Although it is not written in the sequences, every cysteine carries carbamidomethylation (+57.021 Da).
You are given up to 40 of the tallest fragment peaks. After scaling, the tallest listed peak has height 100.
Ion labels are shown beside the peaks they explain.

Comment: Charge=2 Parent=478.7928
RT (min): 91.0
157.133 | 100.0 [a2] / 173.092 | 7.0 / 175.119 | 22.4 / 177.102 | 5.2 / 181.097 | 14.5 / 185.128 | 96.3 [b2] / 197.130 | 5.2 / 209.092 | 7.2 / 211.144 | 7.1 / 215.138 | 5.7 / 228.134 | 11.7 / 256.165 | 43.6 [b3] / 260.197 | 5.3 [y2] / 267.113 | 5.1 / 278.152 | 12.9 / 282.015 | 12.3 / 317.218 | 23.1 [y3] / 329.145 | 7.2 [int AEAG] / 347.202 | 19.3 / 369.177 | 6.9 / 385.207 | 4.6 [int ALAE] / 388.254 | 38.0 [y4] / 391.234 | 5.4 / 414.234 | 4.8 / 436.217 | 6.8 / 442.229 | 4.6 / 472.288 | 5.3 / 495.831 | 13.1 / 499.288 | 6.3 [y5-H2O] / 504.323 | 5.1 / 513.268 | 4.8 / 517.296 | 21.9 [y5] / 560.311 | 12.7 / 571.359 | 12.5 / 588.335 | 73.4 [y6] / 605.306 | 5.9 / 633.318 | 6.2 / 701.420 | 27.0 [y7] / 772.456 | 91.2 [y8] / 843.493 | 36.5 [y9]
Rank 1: LAALAEAGLK
Assignment confidence: 0.99
Modifications: none
Chemical formula: C43H77N11O13
Theoretical neutral mass: 955.5702 Da
Precursor error: +0.9 ppm
Explained intensity: 71%
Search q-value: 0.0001
From protein: Haem-oxygenase-associated N-terminal helices domain-containing protein (PA3518, Q9HY91)
Residues: 42-51

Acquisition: Organism: Pseudomonas aeruginosa PAO1. The sample: material: cells; medium: M9 minimal medium; time: 16 h (mid-log phase). Digest: trypsin. Measurements were performed with Q Exactive as the instrument.